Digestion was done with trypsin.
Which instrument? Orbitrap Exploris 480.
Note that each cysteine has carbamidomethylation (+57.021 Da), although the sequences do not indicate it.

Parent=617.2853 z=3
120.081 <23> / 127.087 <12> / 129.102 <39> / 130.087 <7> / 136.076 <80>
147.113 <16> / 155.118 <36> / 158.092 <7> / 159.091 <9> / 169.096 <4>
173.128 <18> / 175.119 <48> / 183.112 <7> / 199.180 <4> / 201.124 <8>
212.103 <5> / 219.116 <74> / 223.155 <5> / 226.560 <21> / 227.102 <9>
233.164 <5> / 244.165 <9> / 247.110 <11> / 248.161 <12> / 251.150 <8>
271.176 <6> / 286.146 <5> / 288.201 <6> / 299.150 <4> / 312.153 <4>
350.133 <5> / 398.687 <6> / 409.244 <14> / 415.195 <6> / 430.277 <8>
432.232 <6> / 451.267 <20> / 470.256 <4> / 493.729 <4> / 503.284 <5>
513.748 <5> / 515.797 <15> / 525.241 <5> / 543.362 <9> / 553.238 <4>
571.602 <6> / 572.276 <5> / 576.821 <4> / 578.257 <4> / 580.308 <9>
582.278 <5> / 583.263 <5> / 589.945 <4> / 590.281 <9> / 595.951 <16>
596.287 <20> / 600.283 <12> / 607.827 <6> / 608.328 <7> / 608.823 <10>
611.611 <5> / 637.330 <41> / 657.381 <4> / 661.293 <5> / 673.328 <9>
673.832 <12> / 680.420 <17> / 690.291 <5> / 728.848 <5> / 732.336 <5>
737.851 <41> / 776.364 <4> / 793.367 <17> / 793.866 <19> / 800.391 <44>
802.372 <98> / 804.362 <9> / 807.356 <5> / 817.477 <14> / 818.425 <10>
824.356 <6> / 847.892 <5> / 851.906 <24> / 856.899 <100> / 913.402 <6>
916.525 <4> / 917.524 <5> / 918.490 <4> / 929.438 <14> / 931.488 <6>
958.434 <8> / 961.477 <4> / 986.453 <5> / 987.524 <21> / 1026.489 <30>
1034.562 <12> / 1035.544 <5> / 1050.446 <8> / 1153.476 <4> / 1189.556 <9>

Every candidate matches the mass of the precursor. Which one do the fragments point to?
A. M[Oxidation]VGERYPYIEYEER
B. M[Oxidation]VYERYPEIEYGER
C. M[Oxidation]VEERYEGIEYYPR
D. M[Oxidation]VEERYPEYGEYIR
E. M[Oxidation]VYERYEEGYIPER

Result: D, M[Oxidation]VEERYPEYGEYIR. Compare the matched b and y ions: 4 for A, 4 for B, 11 for C, 18 for D and 4 for E.

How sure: almost certain, 99%
Identified fragments:
175.119 y1
288.201 y2
451.267 y3
580.308 y4
637.330 y5
800.391 y6
929.438 y7
1026.489 y8
513.748 y8(2+)
1189.556 y9
673.328 y10(2+)
737.851 y11(2+)
802.372 y12(2+)
851.906 y13(2+)
247.110 b2
661.293 b5
824.356 b6
1050.446 b8
158.092 y1-NH3
271.176 y2-NH3
728.848 y11-H2O(2+)
793.367 y12-H2O(2+)
793.866 y12-NH3(2+)
183.112 b2-CH4SO
312.153 b3-CH4SO
986.453 b8-CH4SO
219.116 a2
595.951 p-CH4SO(3+)
611.611 p-NH3(3+)
227.102 int. PE
350.133 int. EYG
415.195 int. EER
578.257 int. EERY
136.076 imm(Y)
596.287 p-CH4SO(3+) isotope
673.832 y10(2+) isotope